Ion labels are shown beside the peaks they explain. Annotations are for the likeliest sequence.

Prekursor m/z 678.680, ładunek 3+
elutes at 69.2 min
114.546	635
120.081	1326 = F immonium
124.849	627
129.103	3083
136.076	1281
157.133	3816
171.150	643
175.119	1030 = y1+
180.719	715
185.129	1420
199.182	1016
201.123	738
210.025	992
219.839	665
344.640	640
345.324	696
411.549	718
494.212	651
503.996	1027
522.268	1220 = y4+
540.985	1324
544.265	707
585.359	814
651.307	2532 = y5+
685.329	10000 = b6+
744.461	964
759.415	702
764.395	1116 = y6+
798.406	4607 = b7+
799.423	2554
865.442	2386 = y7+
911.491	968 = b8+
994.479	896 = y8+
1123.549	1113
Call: RENIGDLIQETLEAFER selected as M+1 [85%]
Modified residues: none | Molecular formula: C87H141N25O31 | Bonds covered: 9 of 16 | From protein: Parkin coregulated gene protein (PACRG, Q96M98) | Order not shown by the fragments: R1-D6, A14-E16

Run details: Organism: Homo sapiens. Part of the Human Proteome Project chromosome-centric effort to find missing proteins in ejaculated human spermatozoa. Sperm proteins were fractionated and analysed by shotgun LC-MS/MS, with candidate missing proteins validated by targeted LC-SRM and antibody-based methods. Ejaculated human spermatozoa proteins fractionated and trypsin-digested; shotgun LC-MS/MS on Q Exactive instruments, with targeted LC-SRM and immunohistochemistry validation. Sample conditions: material: ejaculated spermatozoa. For digestion, trypsin was used. Ion dissociation was performed by HCD.